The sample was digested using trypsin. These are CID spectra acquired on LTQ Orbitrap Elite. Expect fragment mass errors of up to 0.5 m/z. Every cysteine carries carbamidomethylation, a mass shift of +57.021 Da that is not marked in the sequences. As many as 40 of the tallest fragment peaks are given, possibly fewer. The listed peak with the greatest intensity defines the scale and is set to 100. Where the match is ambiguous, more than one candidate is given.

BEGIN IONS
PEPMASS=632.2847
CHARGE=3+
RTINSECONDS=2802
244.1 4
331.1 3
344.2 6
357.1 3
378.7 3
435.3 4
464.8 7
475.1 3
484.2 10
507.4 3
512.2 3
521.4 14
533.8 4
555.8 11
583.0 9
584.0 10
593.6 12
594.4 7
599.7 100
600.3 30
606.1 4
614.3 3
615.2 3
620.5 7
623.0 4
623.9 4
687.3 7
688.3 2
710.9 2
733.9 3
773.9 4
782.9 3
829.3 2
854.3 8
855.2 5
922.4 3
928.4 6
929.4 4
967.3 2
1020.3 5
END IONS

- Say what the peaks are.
  331.1 y3, 687.3 y7, 344.2 y7^2+, 854.3 y8, 967.3 y9, 484.2 y9^2+, 533.8 y10^2+, 829.3 b7, 928.4 b8, 464.8 b8^2+, 521.4 b9^2+, 710.9 b12^2+, 378.7 y8-98^2+, 435.3 y9-98^2+, 555.8 b10-98^2+, 733.9 b14-98^2+, 599.7 p-98^3+, 688.3 y7 isotope, 855.2 y8 isotope, 929.4 b8 isotope

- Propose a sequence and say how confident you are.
  SPERTEEVLS(ph)PDGSPSK
Assignment confidence: firm

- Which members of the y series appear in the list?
  y3, y7, y8, y9 and y10.

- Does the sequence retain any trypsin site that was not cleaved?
  1, located after R4.